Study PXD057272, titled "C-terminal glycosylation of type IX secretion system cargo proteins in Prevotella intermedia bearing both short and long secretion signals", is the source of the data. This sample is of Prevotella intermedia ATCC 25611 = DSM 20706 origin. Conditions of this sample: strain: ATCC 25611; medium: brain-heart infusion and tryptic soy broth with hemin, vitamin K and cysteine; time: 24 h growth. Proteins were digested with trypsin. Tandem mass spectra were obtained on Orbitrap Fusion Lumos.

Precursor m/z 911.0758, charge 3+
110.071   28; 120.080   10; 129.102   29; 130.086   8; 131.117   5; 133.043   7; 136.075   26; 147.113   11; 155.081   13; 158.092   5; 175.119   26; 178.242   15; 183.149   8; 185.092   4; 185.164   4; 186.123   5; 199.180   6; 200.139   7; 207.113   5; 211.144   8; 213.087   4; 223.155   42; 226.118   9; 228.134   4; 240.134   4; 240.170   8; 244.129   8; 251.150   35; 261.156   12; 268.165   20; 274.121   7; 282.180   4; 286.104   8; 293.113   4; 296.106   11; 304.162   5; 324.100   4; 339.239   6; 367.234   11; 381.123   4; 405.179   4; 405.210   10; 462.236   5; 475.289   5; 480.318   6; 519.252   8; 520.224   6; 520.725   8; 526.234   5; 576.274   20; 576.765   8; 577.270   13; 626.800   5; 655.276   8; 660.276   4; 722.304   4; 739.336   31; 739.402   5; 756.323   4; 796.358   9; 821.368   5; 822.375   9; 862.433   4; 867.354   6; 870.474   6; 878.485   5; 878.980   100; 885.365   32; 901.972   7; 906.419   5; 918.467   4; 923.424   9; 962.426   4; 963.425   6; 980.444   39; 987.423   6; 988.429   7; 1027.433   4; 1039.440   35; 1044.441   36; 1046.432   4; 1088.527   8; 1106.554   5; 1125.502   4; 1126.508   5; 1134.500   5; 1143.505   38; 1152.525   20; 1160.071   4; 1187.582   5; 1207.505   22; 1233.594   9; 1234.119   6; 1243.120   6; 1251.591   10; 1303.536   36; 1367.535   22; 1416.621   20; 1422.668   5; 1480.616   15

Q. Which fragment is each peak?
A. y1 at 175.119, y2 at 304.162, y3 at 405.210, y4 at 519.252, y5 at 576.274, y6 at 739.336, y8 at 987.423, y9 at 1044.441, y10 at 1207.505, y11 at 1367.535, y12 at 1480.616, b4 at 526.234, b5 at 655.276, b6 at 756.323, b7 at 885.365, b9 at 1039.440, b9^2 at 520.224, b10 at 1152.525, b10^2 at 576.765, b11 at 1251.591, b16^2 at 923.424, y1-NH3 at 158.092, y6-NH3 at 722.304, y7-CH4SO at 822.375, y9-CH4SO at 980.444, y10-CH4SO at 1143.505, y11-CH4SO at 1303.536, y12-CH4SO at 1416.621, b4-CH4SO at 462.236, b7-CH4SO at 821.368, b7-H2O at 867.354, b10-CH4SO at 1088.527, internal PGL at 268.165, internal PGLV at 367.234, internal C[+57.0215]YG at 381.123, internal PGLVI at 480.318, C(cam) immonium at 133.043, Y immonium at 136.075, y8 isotope at 988.429

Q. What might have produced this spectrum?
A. {"M[+15.9949]SKYETEPGLVIC[+57.0215]YGTM[+15.9949]YGNTER": "99%"}

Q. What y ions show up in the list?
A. y1, y2, y3, y4, y5, y6, y8, y9, y10, y11 and y12.

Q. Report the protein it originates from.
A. FprA family A-type flavoprotein (CTM58_06920, A0A2M8TV93), residues 241 to 263 (other genes whose proteins hold it: 10).

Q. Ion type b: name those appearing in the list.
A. b4, b5, b6, b7, b9, b10, b11 and b16.

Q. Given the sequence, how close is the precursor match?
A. The deviation from the calculated m/z of 911.0731 is +2.9 ppm.